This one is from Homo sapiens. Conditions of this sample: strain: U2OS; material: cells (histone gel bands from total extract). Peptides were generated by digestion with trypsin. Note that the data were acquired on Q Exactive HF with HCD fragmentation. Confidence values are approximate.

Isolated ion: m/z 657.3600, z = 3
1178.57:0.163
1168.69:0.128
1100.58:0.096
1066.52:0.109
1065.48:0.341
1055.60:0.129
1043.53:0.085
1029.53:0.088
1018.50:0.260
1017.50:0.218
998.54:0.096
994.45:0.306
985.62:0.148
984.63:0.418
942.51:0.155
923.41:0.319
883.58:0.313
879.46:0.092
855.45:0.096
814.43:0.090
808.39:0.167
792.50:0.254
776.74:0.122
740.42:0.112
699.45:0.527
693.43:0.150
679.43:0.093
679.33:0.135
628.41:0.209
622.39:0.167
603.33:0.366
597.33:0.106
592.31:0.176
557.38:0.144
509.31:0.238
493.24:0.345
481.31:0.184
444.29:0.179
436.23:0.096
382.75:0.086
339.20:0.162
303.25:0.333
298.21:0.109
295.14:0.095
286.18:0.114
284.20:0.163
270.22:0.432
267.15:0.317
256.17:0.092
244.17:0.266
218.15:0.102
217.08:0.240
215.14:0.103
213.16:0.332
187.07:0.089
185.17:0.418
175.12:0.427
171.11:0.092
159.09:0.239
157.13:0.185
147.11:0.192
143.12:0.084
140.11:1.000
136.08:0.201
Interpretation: IVAPGK(+56.03)GILAADESVGSMAK 90%
Modifications: propionylation on K6
Elemental formula: C86H148N22O28S
Monoisotopic mass: 1969.0554 Da
Mass error: +1.4 ppm
Share of listed intensity explained: 33%
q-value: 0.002
Protein match: Fructose-bisphosphate aldolase C (ALDOC, P09972)
Organism: Homo sapiens
Identified fragments:
1178.57:0.163 "y12"
1168.69:0.128 "none"
1100.58:0.096 "none"
1066.52:0.109 "none"
1065.48:0.341 "y11"
1055.60:0.129 "none"
1043.53:0.085 "none"
1029.53:0.088 "none"
1018.50:0.260 "none"
1017.50:0.218 "none"
998.54:0.096 "none"
994.45:0.306 "y10"
985.62:0.148 "none"
984.63:0.418 "none"
942.51:0.155 "none"
923.41:0.319 "y9"
883.58:0.313 "none"
879.46:0.092 "y18++"
855.45:0.096 "none"
814.43:0.090 "none"
808.39:0.167 "y8"
792.50:0.254 "b8"
776.74:0.122 "none"
740.42:0.112 "none"
699.45:0.527 "none"
693.43:0.150 "none"
679.43:0.093 "none"
679.33:0.135 "none"
628.41:0.209 "none"
622.39:0.167 "b6"
603.33:0.366 "none"
597.33:0.106 "none"
592.31:0.176 "y6"
557.38:0.144 "none"
509.31:0.238 "internal PGK(+56.03)GI"
493.24:0.345 "y5"
481.31:0.184 "none"
444.29:0.179 "b9-H2O++"
436.23:0.096 "y4"
382.75:0.086 "none"
339.20:0.162 "internal PGK(+56.03)"
303.25:0.333 "none"
298.21:0.109 "internal ILA"
295.14:0.095 "none"
286.18:0.114 "none"
284.20:0.163 "b3"
270.22:0.432 "none"
267.15:0.317 "none"
256.17:0.092 "internal LAA"
244.17:0.266 "none"
218.15:0.102 "y2"
217.08:0.240 "none"
215.14:0.103 "none"
213.16:0.332 "b2"
187.07:0.089 "none"
185.17:0.418 "a2"
175.12:0.427 "none"
171.11:0.092 "none"
159.09:0.239 "none"
157.13:0.185 "none"
147.11:0.192 "y1"
143.12:0.084 "none"
140.11:1.000 "none"
136.08:0.201 "none"